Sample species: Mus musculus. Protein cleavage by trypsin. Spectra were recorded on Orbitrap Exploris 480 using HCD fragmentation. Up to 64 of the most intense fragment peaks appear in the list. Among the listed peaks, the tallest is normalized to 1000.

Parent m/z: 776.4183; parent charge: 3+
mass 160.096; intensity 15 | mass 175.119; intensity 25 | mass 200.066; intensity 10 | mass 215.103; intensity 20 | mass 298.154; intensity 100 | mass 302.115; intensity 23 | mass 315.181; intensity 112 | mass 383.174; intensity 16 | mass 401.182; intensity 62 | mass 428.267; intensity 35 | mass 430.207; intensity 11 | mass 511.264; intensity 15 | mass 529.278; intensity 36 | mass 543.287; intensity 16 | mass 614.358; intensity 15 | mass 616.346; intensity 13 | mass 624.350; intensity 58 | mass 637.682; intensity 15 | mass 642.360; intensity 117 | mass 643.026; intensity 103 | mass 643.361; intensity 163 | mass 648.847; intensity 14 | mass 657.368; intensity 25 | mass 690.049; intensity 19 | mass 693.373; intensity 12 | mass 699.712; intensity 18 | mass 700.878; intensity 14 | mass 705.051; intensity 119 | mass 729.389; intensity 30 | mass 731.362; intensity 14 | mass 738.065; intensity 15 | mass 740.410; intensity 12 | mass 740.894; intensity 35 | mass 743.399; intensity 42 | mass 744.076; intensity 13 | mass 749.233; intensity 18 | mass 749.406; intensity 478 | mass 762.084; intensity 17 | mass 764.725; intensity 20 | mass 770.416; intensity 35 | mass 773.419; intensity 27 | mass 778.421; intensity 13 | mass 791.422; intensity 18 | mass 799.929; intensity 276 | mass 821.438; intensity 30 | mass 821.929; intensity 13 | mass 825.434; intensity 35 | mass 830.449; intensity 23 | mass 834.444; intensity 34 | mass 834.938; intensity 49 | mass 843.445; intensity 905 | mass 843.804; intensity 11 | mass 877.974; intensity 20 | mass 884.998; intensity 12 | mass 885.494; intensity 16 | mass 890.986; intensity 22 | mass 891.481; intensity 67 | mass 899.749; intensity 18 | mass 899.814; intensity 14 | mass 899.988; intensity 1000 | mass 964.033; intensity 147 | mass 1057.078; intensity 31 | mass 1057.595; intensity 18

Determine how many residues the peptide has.
Length: 20 residues.

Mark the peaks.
{"175.119": "y1 +R", "773.419": "y6", "657.368": "y11(2+)", "700.878": "y12(2+) +S", "749.406": "y13(2+) +P", "799.929": "y14(2+) +T", "843.445": "y15(2+) +S", "899.988": "y16(2+) +L", "964.033": "y17(2+) +K", "643.026": "y17(3+)", "1057.078": "y18(2+) +W", "705.051": "y18(3+)", "743.399": "y19(3+) +D", "215.103": "b2 +VD", "401.182": "b3 +W", "529.278": "b4 +K", "642.360": "b5 +L", "729.389": "b6 +S", "830.449": "b7 +T", "648.847": "y11-NH3(2+)", "740.410": "y13-H2O(2+)", "740.894": "y13-NH3(2+)", "791.422": "y14-NH3(2+)", "834.444": "y15-H2O(2+)", "834.938": "y15-NH3(2+)", "890.986": "y16-H2O(2+)", "891.481": "y16-NH3(2+)", "383.174": "b3-H2O", "511.264": "b4-H2O", "624.350": "b5-H2O", "770.416": "precursor-H2O(3+)", "302.115": "DW internal", "315.181": "WK internal", "428.267": "WKL internal", "430.207": "DWK internal", "643.361": "y17(3+)+i"}

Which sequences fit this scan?
VDWKLSTPSPSSIRPVHHQR
Reliability: 99%
Competing matches: -